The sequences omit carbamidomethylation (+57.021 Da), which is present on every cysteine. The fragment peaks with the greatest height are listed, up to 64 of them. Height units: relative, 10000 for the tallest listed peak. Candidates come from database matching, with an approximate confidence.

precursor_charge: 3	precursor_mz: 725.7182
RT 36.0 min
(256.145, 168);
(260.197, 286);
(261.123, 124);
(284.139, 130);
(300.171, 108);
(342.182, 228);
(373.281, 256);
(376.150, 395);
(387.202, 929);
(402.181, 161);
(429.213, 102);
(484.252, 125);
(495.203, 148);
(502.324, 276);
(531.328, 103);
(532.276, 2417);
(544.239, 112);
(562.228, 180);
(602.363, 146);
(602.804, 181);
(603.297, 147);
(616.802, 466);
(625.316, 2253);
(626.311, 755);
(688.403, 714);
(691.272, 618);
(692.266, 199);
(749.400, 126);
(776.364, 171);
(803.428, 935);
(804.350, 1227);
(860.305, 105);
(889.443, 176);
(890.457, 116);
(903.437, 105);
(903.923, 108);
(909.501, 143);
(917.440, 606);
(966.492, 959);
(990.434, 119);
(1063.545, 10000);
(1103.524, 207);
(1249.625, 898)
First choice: EVIDLRSLWPYDWELIK
Probability: 99%
Mass error: -3.9 ppm
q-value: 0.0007
Cleavage: one end was not made by the enzyme
Order not shown by the fragments: E1-L8, I16-K17
Fragment assignments:
y2	260.197
y3	373.281
y4	502.324
y5	688.403
y6	803.428
y7	966.492
y8	1063.545
y8 2+	532.276
y9	1249.625
y9 2+	625.316
y9-NH3 2+	616.802
b8-NH3	909.501
int(WP-CO)	256.145
int(PY)	261.123
int(WP)	284.139
int(LW)	300.171
int(PYD)	376.150
int(SLW)	387.202
int(WEL)	429.213
int(SLWP)	484.252
int(DWEL)	544.239
int(WPYD)	562.228
int(PYDWE)	691.272

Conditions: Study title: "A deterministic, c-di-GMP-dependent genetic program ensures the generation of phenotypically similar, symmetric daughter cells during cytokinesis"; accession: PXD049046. Organism(s): Myxococcus xanthus. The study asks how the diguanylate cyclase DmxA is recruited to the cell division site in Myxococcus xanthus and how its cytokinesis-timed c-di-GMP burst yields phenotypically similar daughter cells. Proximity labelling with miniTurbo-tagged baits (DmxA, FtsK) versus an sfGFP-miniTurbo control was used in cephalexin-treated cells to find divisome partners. Sample conditions: material: cells; treatment: biotin 100 µM and cephalexin 35 µg/ml; time: 4 h; medium: 1% CTT liquid medium; extract: streptavidin enrichment of biotinylated proteins, on-bead tryptic digest. Protease: trypsin. Mass spectrometer Orbitrap Exploris 480, fragmentation HCD.